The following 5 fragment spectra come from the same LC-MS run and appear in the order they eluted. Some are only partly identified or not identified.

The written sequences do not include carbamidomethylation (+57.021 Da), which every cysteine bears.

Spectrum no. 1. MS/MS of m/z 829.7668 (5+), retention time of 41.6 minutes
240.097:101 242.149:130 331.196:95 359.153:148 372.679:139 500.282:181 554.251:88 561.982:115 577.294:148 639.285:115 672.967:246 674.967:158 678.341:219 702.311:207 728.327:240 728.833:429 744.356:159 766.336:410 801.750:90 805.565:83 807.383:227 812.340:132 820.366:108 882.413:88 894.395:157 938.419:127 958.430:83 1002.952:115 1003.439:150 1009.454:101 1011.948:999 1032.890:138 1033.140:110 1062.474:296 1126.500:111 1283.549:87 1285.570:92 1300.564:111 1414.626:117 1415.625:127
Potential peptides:
1. [Acetyl]-M[Oxidation]QVDQEEPHVEEQQQQTPAENKAESEEMETSQAGSK: probable
Modified residues: acetylation on the N-terminus and oxidation on M1
Molecular formula: C166H262N48O72S2
Precursor error: +5.3 ppm
Backbone bonds with an ion: 9 of 35
Interpreted peaks: y6 = 577.294, y19+++ = 674.967, y7 = 678.341, y34^5 = 766.336, y8 = 807.383, y9 = 938.419, y19-H2O++ = 1002.952, y19-NH3++ = 1003.439, y19++ = 1011.948, y20++ = 1062.474, y21++ = 1126.500, y12 = 1283.549

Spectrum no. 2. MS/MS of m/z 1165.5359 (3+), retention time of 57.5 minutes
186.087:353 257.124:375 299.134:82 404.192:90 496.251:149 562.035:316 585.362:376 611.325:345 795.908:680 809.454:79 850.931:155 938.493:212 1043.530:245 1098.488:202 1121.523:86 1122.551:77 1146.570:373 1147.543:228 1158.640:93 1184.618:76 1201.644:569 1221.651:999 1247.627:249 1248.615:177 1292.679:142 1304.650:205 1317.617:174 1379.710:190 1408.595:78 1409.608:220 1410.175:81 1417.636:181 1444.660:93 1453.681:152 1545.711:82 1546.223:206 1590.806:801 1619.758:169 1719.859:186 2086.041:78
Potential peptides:
1. NAAFGQSGGAGSDSN[Deamidated]SPGNVQPNSAPSVESHPVLEK: favoured
2. NAAFGQSGGAGSDSNSPGNVQ[Deamidated]PNSAPSVESHPVLEK: outside chance
Interpreted peaks (top candidate): b2 = 186.087, b3 = 257.124, internal-PNS = 299.134, b4 = 404.192, internal-PGNVQ = 496.251, y5 = 585.362, y11++ = 611.325, y15++ = 795.908, y7 = 809.454, y16-H2O++ = 850.931, y8 = 938.493, y20++ = 1043.530, y11 = 1221.651, y12 = 1292.679, y26++ = 1317.617, y13 = 1379.710, y29++ = 1410.175, y30-H2O++ = 1444.660, y30++ = 1453.681, y32++ = 1546.223, y15 = 1590.806, y33++ = 1619.758, y20 = 2086.041

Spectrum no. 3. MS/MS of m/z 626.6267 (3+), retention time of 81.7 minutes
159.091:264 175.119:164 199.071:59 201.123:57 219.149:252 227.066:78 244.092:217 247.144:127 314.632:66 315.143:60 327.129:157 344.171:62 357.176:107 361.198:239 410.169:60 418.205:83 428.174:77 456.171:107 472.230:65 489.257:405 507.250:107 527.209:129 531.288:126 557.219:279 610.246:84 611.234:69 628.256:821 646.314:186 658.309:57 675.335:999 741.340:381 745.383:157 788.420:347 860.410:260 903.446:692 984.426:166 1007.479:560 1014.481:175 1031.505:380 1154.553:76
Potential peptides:
1. [Acetyl]-M[Oxidation]TDQEAIQDLWQWR: probable
Modified residues: acetylation on the N-terminus and oxidation on M1
Molecular formula: C82H120N22O27S
Precursor error: +9.0 ppm
Backbone bonds with an ion: 7 of 13
Interpreted peaks: imm(W) = 159.091, y1 = 175.119, internal-DQ = 244.092, internal-WQ = 315.143, y2-NH3 = 344.171, internal-IQD = 357.176, y2 = 361.198, y3-NH3 = 472.230, y3 = 489.257, y7-H2O++ = 507.250, y4-NH3 = 658.309, y4 = 675.335, y5 = 788.420, y6 = 903.446, y7-NH3 = 1014.481, y7 = 1031.505

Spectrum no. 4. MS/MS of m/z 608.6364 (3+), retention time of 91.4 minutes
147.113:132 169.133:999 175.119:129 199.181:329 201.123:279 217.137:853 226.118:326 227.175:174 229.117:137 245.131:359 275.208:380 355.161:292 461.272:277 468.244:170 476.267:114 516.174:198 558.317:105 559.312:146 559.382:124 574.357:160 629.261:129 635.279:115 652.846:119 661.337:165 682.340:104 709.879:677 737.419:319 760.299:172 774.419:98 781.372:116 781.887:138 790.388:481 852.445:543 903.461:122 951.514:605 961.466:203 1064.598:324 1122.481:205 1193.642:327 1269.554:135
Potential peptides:
1. LMCPQ[Deamidated]EIVDYIADKK: probable
Modified residues: deamidation on Q5
Molecular formula: C80H130N18O26S2
Precursor error: +1.6 ppm
Backbone bonds with an ion: 10 of 14
Interpreted peaks: y1 = 147.113, a2 = 217.137, b2 = 245.131, y2 = 275.208, y4 = 461.272, internal-CPQ[Deamidated]E = 516.174, y5 = 574.357, y11-H2O++ = 652.846, y6 = 737.419, b6 = 760.299, y13++ = 790.388, y7 = 852.445, y8 = 951.514, y9 = 1064.598, y10 = 1193.642

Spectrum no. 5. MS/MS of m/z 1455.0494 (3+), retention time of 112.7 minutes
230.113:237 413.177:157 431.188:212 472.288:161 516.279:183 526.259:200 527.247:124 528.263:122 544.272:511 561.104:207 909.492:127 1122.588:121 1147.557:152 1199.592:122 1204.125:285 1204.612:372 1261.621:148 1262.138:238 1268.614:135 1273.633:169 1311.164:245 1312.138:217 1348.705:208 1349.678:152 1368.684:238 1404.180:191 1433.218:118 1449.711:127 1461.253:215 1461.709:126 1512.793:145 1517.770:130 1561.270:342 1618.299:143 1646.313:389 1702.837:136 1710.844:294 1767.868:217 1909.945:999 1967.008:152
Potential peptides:
1. TQSNLPTSLEGLSNLADVDLSCNDLTRVPECLYTLPSLR picked at isotope +1: probable
Modified residues: only the fixed ones
Molecular formula: C185H305N51O66S2
Backbone bonds with an ion: 17 of 38
Interpreted peaks: b2 = 230.113, b4-H2O = 413.177, b4 = 431.188, y4 = 472.288, a5 = 516.279, b5-H2O = 526.259, b5-NH3 = 527.247, internal-PTSLE = 528.263, b5 = 544.272, y15++ = 909.492, y9 = 1122.588, y19++ = 1147.557, y20++ = 1204.125, y21++ = 1261.621, y22++ = 1311.164, y11 = 1348.705, y23++ = 1368.684, y24++ = 1404.180, b27-NH3++ = 1449.711, y26++ = 1517.770, y27++ = 1561.270, y29++ = 1646.313, y30++ = 1710.844, y34++ = 1909.945

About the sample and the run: Sample species: Homo sapiens. Digested with trypsin. The fragmentation method was HCD.